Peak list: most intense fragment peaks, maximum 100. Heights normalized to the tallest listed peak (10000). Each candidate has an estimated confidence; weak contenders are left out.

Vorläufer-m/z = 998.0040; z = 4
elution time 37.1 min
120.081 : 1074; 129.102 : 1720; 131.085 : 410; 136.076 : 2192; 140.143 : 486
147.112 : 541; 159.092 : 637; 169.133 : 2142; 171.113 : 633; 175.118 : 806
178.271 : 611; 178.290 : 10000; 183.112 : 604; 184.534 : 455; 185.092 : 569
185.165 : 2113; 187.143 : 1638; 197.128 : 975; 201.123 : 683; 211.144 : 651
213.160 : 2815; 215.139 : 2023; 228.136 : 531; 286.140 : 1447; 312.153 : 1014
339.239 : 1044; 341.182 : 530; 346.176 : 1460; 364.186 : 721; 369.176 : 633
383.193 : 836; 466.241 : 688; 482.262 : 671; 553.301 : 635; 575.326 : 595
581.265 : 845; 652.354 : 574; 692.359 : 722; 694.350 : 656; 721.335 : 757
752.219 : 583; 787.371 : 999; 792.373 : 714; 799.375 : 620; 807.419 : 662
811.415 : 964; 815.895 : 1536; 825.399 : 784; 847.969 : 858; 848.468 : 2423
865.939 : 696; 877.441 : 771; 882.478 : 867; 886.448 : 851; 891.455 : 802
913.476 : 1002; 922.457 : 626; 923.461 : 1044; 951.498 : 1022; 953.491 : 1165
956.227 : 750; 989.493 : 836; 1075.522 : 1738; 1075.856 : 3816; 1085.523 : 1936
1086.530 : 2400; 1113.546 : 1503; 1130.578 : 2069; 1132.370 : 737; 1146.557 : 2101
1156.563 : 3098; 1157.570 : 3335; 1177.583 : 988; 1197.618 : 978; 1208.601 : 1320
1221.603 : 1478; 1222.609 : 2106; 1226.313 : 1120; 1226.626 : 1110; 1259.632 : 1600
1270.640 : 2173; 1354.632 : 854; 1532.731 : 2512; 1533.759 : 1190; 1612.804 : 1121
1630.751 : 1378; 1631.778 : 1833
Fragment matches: y1 +R 175.118; y6 787.371; y7 +V 886.448; y13 1630.751; y13²⁺ 815.895; y27²⁺ 1612.804; y27³⁺ 1075.522; b2 +LG 171.113; b5 +PVD 482.262; b6 +A 553.301; b7 +V 652.354; b21²⁺ 1130.578; F immonium 120.081; Y immonium 136.076; W immonium 159.092; y27³⁺ isotope 1075.856
Matches:
1. LGPVDAVLPALC[Carbamidomethyl]LHC[Carbamidomethyl]SLWGLSVPVC[Carbamidomethyl]KEMVSYFSQR | 0.90
PTMs: carbamidomethylation on C12, carbamidomethylation on C15 and carbamidomethylation on C25 | Molecular formula: C179H282N46O49S4 | Precursor error: -0.1 ppm | Matched intensity: 18% | Backbone bonds with an ion: 10 of 34 | From protein: Tudor domain-containing protein 6 (Tdrd6, P61407) | Taxon: Mus musculus | Measured neutral mass: 3987.987 Da | Order taken from the database: L1-G2, P3-D5, P9-S21, P23-M28, S30-Q34
Another precursor seems to contribute: VTYVDFLAYDILDQYR, charge 2, m/z 997.50; its peaks: b2 201.123; b3 364.186; y3 466.241; y4 581.265; y5 694.350; y8 1085.523; y9 1156.563

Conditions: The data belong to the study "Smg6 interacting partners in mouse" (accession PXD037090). Origin (species): Mus musculus. Proteins were digested with trypsin. Fragmentation by HCD; spectra measured on LTQ Orbitrap Elite.